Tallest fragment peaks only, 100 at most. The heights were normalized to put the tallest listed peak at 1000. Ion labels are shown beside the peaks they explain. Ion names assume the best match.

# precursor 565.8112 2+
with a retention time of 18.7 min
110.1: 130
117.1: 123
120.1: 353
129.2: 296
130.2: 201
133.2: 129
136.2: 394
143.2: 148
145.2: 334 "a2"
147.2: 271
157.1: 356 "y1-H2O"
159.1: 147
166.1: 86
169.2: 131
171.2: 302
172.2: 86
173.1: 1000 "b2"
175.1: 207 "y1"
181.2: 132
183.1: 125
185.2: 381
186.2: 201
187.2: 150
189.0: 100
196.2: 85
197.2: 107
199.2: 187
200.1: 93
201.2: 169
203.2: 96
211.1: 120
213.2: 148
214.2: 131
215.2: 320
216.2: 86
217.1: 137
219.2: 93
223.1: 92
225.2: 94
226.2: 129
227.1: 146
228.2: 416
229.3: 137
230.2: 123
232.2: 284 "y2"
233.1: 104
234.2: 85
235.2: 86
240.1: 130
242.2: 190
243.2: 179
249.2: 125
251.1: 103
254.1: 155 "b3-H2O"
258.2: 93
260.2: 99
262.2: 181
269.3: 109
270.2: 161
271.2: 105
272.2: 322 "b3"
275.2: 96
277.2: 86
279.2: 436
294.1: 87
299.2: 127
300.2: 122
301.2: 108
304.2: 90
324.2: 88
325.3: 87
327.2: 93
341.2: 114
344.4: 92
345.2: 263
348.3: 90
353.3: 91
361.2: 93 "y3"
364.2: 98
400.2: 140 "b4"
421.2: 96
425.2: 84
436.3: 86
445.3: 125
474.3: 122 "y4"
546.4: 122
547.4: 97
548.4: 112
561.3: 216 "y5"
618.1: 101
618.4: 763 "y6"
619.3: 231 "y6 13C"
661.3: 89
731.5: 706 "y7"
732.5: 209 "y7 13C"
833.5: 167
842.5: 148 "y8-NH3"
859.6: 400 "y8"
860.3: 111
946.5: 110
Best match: TAVQIGSIEGR, 0.99
Modified residues: none
Calculated monoisotopic mass: 1129.6091 Da
Matched intensity: 32%
Neutral mass: 1129.608 Da
Residues whose order the peaks leave open: T1-A2

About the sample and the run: Derived from Apis mellifera. Recorded for this sample: material: hemocytes; extract: cell-surface tryptic shaving peptides. Peptides were produced with trypsin as the protease. Instrument: Orbitrap Exploris 240 (fragmentation by HCD). Fragment masses are of low resolution, good to about 0.5 m/z.